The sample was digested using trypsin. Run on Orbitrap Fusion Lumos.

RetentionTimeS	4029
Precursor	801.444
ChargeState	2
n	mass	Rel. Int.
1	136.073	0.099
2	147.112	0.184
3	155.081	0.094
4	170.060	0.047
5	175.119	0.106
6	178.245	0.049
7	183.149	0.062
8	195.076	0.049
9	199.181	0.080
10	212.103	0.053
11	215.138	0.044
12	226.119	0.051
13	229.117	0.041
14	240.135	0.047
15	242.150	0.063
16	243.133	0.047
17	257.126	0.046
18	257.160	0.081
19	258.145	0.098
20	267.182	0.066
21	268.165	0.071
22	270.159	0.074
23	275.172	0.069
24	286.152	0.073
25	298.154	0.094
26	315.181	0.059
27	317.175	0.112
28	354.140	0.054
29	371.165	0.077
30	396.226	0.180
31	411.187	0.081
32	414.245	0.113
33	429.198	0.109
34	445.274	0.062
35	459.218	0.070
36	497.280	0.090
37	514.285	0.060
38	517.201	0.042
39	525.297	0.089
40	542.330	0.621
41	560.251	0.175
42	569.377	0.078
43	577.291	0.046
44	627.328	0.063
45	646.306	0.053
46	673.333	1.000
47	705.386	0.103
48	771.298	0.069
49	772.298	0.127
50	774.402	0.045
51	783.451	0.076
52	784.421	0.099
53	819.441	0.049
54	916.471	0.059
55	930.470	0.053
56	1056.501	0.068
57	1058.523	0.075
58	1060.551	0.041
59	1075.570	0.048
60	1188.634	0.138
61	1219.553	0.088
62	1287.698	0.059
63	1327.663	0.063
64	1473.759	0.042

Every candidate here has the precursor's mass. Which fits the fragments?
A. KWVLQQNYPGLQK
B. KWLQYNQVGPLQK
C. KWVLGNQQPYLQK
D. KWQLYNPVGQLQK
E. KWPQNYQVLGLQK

Candidate A, KWVLQQNYPGLQK.

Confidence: 0.99
Ion assignments: 542.330: y(5); 147.112: y(1); 396.226: internal PGLQ; 1188.634: y(10); 414.245: b(3); 705.386: y(6); 136.073: Imm-Y; 258.145: y(2)-NH3; 298.154: b(2)-NH3; 525.297: y(5)-NH3; 257.160: y(2)-H2O; 371.165: internal QQN; 783.451: b(6); 1058.523: y(9)-NH3; 268.165: internal PGL; 275.172: y(2); 445.274: y(4); 315.181: b(2); 1287.698: y(11); 930.470: y(8)-NH3; 819.441: y(7); 1075.570: y(9); 1473.759: y(12); 1060.551: b(8)